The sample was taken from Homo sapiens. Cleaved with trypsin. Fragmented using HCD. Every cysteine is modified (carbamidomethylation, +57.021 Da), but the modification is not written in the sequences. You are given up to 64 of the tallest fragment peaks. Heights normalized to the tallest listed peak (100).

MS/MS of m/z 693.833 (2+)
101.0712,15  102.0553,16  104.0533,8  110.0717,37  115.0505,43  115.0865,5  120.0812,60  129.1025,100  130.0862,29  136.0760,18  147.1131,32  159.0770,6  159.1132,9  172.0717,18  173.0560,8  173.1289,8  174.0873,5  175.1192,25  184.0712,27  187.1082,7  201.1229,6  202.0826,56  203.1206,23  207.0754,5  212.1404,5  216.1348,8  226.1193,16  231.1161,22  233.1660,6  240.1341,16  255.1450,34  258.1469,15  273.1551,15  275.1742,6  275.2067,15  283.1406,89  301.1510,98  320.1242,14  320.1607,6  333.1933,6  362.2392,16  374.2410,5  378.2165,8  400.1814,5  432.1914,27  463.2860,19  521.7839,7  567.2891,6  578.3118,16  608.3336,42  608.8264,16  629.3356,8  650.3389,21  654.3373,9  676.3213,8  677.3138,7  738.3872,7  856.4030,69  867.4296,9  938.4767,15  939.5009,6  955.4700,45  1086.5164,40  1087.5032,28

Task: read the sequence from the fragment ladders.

The precursor, m/z 693.833 with charge state 2+, has neutral mass 1385.651 Da.

The y series is read from the C-terminus and starts from water plus a proton (19.018):
y1 147.1131: +128.0953 = K
y2 275.2067: +128.0936 = K
y3 362.2392: +87.0325 = S
y4 463.2860: +101.0468 = T
y5 578.3118: +115.0258 = D
y7 856.4030: +278.0912 = possibly D + Y, or F + M, or M + M(+15.99) (order not shown)
y8 955.4700: +99.0670 = V
y9 1086.5164: +131.0464 = M
Between the last y ion and the whole peptide (MH+): 300.14 = an unresolved gap

The b ions, taken from the N-terminus, build up from a proton (1.007):
b ion 115.0505: +114.0432 = maybe N, or G + G
b ion 202.0826: +87.0321 = S
b ion 301.1510: +99.0684 = V
b ion 432.1914: +131.0404 = M

Putting the steps together: [gap 114.0432]SVMV[gap 278.0912]DTSKK. This is not a full sequence.

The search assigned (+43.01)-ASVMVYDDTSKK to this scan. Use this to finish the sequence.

114.0432: (+43.01)-A, 114.043 by calculation
278.0912: YD, 278.090 by calculation
Peptide mass: 1385.650 Da (calculated).

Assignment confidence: near certain
Assignments: {"147.1131": "y1+ +K", "275.2067": "y2+ +K", "362.2392": "y3+ +S", "463.2860": "y4+ +T", "578.3118": "y5+ +D", "856.4030": "y7+ +YD", "955.4700": "y8+ +V", "1086.5164": "y9+ +M", "115.0505": "b1+ +(+43.01)-A", "202.0826": "b2+ +S", "301.1510": "b3+ +V", "432.1914": "b4+ +M", "129.1025": "y1-H2O+", "130.0862": "y1-NH3+", "184.0712": "b2-H2O+", "283.1406": "b3-H2O+", "676.3213": "b6-H2O+", "174.0873": "a2+", "273.1551": "a3+", "159.1132": "internal-SV-CO", "187.1082": "internal-SV", "203.1206": "internal-VM-CO", "216.1348": "internal-SK", "231.1161": "internal-VM", "104.0533": "Imm-M", "136.0760": "Imm-Y"}